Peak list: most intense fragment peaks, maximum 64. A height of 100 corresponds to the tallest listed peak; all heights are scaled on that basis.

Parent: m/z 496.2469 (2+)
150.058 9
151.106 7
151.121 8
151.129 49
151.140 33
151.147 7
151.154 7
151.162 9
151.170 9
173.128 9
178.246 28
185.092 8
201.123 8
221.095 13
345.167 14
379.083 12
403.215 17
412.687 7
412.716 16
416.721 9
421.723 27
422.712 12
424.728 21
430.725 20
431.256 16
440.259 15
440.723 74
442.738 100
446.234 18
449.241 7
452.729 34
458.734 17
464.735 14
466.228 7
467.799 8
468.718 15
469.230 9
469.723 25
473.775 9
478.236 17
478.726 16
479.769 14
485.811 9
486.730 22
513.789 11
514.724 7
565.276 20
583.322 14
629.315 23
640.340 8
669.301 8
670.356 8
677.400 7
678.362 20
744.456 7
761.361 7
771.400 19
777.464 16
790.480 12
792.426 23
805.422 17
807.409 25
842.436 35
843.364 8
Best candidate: SPELRSTAM (confident, 99%)
Modifications: none
Chemical formula: C40H70N12O15S
Theoretical neutral mass: 990.4804 Da
Explained intensity: 23%
Cleavages seen: 8 of 8
Protein: Serine/threonine-protein kinase mTOR (MTOR, P42345)
Residues the ladder does not order: none
Annotated peaks: 150.058 y1 +M | 221.095 y2 +A | 565.276 y5 +RST | 678.362 y6 +L | 807.409 y7 +E | 452.729 y8(2+) +P | 185.092 b2 +SP | 583.322 b5 +ELR | 670.356 b6 +S | 771.400 b7 +T | 842.436 b8 +A | 421.723 b8(2+) | 412.716 b8-H2O(2+)

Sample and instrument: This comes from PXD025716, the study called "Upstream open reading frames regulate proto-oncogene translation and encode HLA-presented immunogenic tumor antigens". The sample comes from Homo sapiens. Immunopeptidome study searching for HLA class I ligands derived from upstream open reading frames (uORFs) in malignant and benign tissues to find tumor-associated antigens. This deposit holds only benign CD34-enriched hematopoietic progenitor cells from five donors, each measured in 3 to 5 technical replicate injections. Sample conditions: material: CD34-enriched hematopoietic progenitor cells from mobilized blood; clinical group: benign (no hematological malignancy); extract: HLA class I peptides (W6/32 immunoaffinity); method: nano-LC-MS/MS, Orbitrap Fusion Lumos, CID, positive. Keep in mind that nobody digested this sample with a protease before measuring it. Fragmentation: CID.